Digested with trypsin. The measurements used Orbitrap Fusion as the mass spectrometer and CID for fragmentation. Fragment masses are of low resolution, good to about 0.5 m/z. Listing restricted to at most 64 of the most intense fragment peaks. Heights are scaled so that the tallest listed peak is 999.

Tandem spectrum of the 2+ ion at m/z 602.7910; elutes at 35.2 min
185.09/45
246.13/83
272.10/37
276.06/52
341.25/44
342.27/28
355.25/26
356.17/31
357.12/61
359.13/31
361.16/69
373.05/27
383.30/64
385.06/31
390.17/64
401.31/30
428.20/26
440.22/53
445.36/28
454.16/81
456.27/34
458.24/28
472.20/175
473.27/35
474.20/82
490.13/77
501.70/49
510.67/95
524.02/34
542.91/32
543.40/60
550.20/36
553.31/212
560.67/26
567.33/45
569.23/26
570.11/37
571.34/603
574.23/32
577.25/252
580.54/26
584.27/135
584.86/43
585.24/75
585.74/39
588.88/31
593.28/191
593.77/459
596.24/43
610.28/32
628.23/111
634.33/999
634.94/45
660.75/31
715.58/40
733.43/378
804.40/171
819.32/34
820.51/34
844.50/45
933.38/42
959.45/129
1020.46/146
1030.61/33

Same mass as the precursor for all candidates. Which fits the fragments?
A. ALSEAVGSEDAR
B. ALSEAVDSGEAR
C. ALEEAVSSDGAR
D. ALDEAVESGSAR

It's A: ALSEAVGSEDAR.

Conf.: 99%
What each peak is:
185.09  b2
246.13  y2
272.10  b3
361.16  y3
383.30  b4-H2O
401.31  b4
454.16  b5-H2O
472.20  b5
490.13  y4
510.67  y10^2
553.31  b6-H2O
571.34  b6
577.25  y5
593.77  parent-H2O^2
610.28  b7-H2O
628.23  b7
634.33  y6
733.43  y7
804.40  y8
844.50  b9
933.38  y9
959.45  b10
1020.46  y10
1030.61  b11